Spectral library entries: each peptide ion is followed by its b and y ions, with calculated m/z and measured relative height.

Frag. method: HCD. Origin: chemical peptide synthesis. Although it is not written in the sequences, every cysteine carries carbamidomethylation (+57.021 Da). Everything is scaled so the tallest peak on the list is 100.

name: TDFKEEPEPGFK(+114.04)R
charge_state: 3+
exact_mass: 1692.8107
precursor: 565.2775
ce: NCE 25
m/z;height;assignment
175.119;1;y1
217.082;13;b2
359.703;100;y5++
364.150;1;b3
375.669;2;b6++
417.257;3;y2
424.195;12;b7++
472.751;5;y7++
488.717;11;b8++
492.245;1;b4
537.243;1;b9++
564.325;4;y3
621.347;12;y4
665.841;2;y10++
718.399;72;y5
739.375;11;y11++
750.330;21;b6
760.357;9;b12++
796.889;4;y12++
847.383;3;b7
944.495;2;y7
976.426;24;b8

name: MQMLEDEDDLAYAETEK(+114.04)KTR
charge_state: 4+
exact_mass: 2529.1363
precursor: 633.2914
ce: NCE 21
m/z;height;assignment
260.106;8;b2
391.147;7;b3
413.882;4;y9+++
437.561;4;y10+++
438.749;2;y6++
475.256;5;y11+++
503.270;5;y7++
504.231;9;b4
513.599;2;y12+++
538.788;21;y8++
551.941;3;y13+++
620.320;74;y9++
655.839;100;y10++
676.312;1;y16+++
712.381;20;y11++
714.006;4;y17+++
748.300;10;b6
757.686;9;y18+++
769.894;21;y12++
800.373;2;y19+++
827.408;26;y13++
877.343;4;b7
891.929;6;y14++
949.442;6;y15++
1013.964;3;y16++
1107.397;31;b9
1220.481;2;b10
1291.518;3;b11

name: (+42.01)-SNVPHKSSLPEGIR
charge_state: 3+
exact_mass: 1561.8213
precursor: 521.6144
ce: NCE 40
m/z;height;assignment
175.119;37;y1
244.093;20;b2
286.164;28;y5++
288.203;3;y2
343.161;7;b3
345.224;50;y3
440.220;2;b8++
474.267;35;y4
493.785;4;y9++
562.315;12;y10++
571.320;100;y5
577.273;3;b5
610.841;8;y11++
684.404;6;y6
705.368;2;b6
771.436;14;y7
858.468;49;y8
879.432;2;b8
986.563;38;y9
1123.622;3;y10
1220.675;2;y11

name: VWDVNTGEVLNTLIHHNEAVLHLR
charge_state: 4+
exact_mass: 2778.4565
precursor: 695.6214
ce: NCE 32
m/z;height;assignment
175.119;18;y1
213.135;5;y3++
269.677;1;y4++
286.155;69;b2
288.203;7;y2
401.182;58;b3
425.262;16;y3
476.272;2;y8++
484.613;2;y12+++
500.250;9;b4
538.346;20;y4
544.802;20;y9++
556.309;3;y14+++
594.004;7;y15+++
613.331;53;y10++
627.027;4;y16+++
637.414;12;y5
669.873;26;y11++
689.048;5;y18+++
708.452;15;y6
715.341;7;b6
722.731;9;y19+++
726.415;26;y12++
760.745;10;y20+++
772.362;2;b7
776.939;38;y13++
793.768;3;y21+++
832.110;6;y22+++
833.960;89;y14++
837.494;10;y7
890.502;100;y15++
894.137;3;y23+++
901.405;12;b8
940.037;61;y16++
951.537;26;y8
1000.473;6;b9
1004.558;22;y17++
1033.069;69;y18++
1083.593;37;y19++
1088.596;36;y9
1140.614;23;y20++
1190.148;4;y21++
1225.655;28;y10
1247.662;2;y22++
1338.739;7;y11
1451.823;1;y12
1552.871;1;y13

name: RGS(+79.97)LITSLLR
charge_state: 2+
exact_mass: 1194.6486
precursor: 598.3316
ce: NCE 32
m/z;height;assignment
175.119;100;y1
214.130;29;b2
288.203;10;y2
381.128;13;b3
401.287;6;y3
488.319;18;y4
607.296;18;b5
702.451;32;y6
708.344;4;b6
795.376;5;b7
815.535;73;y7
908.460;9;b8
982.533;8;y8
1021.544;12;b9

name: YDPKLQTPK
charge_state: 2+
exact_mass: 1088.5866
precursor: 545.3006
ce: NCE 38
m/z;height;assignment
147.113;53;y1
244.166;72;y2
279.098;12;b2
345.213;16;y3
357.729;13;y6++
406.255;100;y7++
463.769;3;y8++
473.272;8;y4
586.356;54;y5
714.451;33;y6
811.504;30;y7
926.531;4;y8

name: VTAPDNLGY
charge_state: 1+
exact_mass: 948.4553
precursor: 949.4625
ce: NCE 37
m/z;height;assignment
182.081;28;y1
201.123;24;b2
239.103;34;y2
272.160;17;b3
352.187;24;y3
369.213;3;b4
466.230;100;y4
484.240;21;b5
581.257;31;y5
598.283;10;b6
678.309;41;y6
749.346;7;y7

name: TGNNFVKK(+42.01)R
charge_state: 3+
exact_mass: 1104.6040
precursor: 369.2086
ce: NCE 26
m/z;height;assignment
159.076;5;b2
175.119;5;y1
237.163;2;y3++
286.698;1;y4++
345.224;11;y2
360.232;6;y5++
387.162;1;b4
417.253;12;y6++
466.253;2;b8++
473.319;22;y3
474.275;20;y7++
502.785;100;y8++
534.231;1;b5
572.388;19;y4
719.456;10;y5
833.499;4;y6

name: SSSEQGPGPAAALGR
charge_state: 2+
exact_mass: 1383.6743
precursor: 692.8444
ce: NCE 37
m/z;height;assignment
175.071;9;b2
175.119;9;y1
232.140;15;y2
262.103;4;b3
328.198;9;y7++
345.224;11;y3
391.146;5;b4
405.235;10;y9++
416.262;15;y4
433.746;2;y10++
487.299;15;y5
519.205;2;b5
558.336;6;y6
576.226;2;b6
655.389;32;y7
712.410;19;y8
809.463;82;y9
866.484;100;y10
994.543;19;y11
1123.585;3;y12
1210.617;2;y13

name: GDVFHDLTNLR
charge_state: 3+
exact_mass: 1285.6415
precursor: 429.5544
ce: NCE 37
m/z;height;assignment
173.056;16;b2
175.119;36;y1
272.124;2;b3
288.203;16;y2
402.246;29;y3
434.735;49;y7++
500.230;2;b9++
503.294;33;y4
508.270;5;y8++
616.378;56;y5
671.278;3;b6
731.405;100;y6
868.464;15;y7
1015.532;2;y8

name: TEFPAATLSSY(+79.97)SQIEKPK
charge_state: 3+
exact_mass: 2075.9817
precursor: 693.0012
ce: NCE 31
m/z;height;assignment
147.113;8;y1
231.098;100;b2
244.166;28;y2
372.261;11;y3
378.166;10;b3
501.303;10;y4
580.273;2;y9++
614.387;7;y5
623.789;7;y10++
680.331;7;y11++
730.855;10;y12++
742.446;2;y6
766.374;11;y13++
801.892;14;y14++
829.478;8;y7
850.419;76;y15++
923.953;37;y16++
1072.507;8;y8
1159.539;13;y9
1246.572;28;y10
1359.656;7;y11
1460.703;6;y12
1531.740;2;y13